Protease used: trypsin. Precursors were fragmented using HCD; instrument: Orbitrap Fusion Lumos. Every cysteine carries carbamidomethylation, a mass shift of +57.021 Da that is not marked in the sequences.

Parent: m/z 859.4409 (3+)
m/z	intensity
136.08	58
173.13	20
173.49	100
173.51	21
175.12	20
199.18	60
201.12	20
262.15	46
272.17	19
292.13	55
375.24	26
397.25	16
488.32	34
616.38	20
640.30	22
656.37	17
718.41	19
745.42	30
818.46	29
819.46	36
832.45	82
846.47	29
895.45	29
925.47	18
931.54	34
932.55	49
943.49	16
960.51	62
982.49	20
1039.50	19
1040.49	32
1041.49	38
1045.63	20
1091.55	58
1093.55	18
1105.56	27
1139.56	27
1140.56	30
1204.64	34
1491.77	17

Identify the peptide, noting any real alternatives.
1. VSPVNDVDVGVYQLMQSEQLLSR, 99%

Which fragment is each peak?
  136.08 imm(Y)
  175.12 y1
  262.15 y2
  375.24 y3
  488.32 y4
  616.38 y5
  640.30 internal-PVNDVD
  745.42 y6
  832.45 y7
  925.47 b9
  943.49 y8-NH3
  960.51 y8
  982.49 b10
  1091.55 y9
  1204.64 y10

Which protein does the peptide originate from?
Charged multivesicular body protein 7 (Chmp7, Q8R1T1), residues 231 to 253.

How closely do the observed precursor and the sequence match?
Against the calculated m/z of 859.4390, the error is +2.2 ppm.